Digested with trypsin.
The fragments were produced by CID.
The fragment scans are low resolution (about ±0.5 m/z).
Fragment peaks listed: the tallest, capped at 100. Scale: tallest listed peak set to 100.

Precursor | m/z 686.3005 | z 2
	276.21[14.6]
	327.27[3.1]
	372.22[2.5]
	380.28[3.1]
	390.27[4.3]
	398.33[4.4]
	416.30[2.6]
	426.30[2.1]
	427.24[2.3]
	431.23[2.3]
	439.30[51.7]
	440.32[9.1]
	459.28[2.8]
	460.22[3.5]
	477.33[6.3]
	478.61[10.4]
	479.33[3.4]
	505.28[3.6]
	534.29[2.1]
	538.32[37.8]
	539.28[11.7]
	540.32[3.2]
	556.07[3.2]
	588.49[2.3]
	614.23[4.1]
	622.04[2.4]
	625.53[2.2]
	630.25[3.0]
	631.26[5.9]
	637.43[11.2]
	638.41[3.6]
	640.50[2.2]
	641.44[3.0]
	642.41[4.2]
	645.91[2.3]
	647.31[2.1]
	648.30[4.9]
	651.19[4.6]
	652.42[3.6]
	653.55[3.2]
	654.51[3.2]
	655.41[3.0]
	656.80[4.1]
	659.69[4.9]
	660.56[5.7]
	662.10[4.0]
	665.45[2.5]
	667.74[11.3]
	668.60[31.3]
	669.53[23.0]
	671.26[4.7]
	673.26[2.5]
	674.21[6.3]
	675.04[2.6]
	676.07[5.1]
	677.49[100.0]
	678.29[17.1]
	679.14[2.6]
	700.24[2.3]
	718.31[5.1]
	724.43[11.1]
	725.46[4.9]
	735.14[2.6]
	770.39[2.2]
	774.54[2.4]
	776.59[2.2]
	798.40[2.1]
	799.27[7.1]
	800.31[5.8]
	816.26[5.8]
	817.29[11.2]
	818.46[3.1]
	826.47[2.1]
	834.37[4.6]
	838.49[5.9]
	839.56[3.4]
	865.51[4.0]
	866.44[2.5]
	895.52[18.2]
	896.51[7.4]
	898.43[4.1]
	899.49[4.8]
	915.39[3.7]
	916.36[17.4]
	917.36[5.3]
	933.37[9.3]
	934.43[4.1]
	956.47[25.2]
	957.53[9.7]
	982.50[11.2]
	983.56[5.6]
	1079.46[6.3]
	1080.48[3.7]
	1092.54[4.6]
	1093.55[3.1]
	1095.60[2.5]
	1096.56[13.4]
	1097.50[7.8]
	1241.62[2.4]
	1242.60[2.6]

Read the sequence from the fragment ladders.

The precursor at m/z 686.3005 with charge 2+ has a neutral mass of 1370.586 Da.

y series | from C-terminus | start H2O + H+ (19.018):
y2 276.21: +257.19 = perhaps A + W, or C(+57.02) + P, or E + K/Q, or R + T (order unknown)
y3 439.30: +163.09 = Y
y4 538.32: +99.02 = V
y5 637.43: +99.11 = V
y6 724.43: +87.00 = S
y7 838.49: +114.06 = N
y8 895.52: +57.03 = G
y9 982.50: +86.98 = S
y10 1096.56: +114.06 = N
Gap from the last y ion to MH+: 275.03 = perhaps C(+57.02) + D, or F + K/Q, or K/Q + M(+15.99) (order unknown)

b series (read from the N-terminus; start 1.007, a proton):
b ion 390.27: +389.26 = an unresolved gap
b ion 534.29: +144.02 = perhaps G + S (order unknown)
b ion 648.30: +114.01 = N
b ion 834.37: +186.07 = perhaps W, or A + D, or E + G, or S + V (order unknown)
b ion 933.37: +99.00 = V
From the final b ion to the full peptide (MH+, water subtracted): 420.21 = an unresolved gap

Sequence with mass gaps: [gap 275.03]NSGNSVVY[gap 257.19].

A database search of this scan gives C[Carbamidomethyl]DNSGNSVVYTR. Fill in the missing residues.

Gap 275.03 -> C[Carbamidomethyl]D (275.058)
Gap 257.19 -> TR (257.149)
Peptide mass: 1370.588 Da (calculated).

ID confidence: 99%
Matched peaks: 677.49 (parent-H2O(2+)), 439.30 (y3), 538.32 (y4), 895.52 (y8), 916.36 (b9-NH3), 276.21 (y2), 1096.56 (y10), 539.28 (y4 isotope), 637.43 (y5), 817.29 (b8-NH3), 982.50 (y9), 724.43 (y6), 933.37 (b9), 440.32 (y3 isotope), 1097.50 (y10 isotope), 896.51 (y8 isotope), 838.49 (y7), 631.26 (b6-NH3), 816.26 (b8-H2O), 983.56 (y9 isotope), 917.36 (b9-NH3 isotope), 718.31 (b7-NH3), 725.46 (y6 isotope), 648.30 (b6), 834.37 (b8), 390.27 (b3), 934.43 (b9 isotope), 915.39 (b9-H2O), 638.41 (y5 isotope), 460.22 (b4-NH3), 839.56 (y7 isotope), 818.46 (b8-NH3 isotope), 630.25 (b6-H2O), 372.22 (b3-H2O), 534.29 (b5)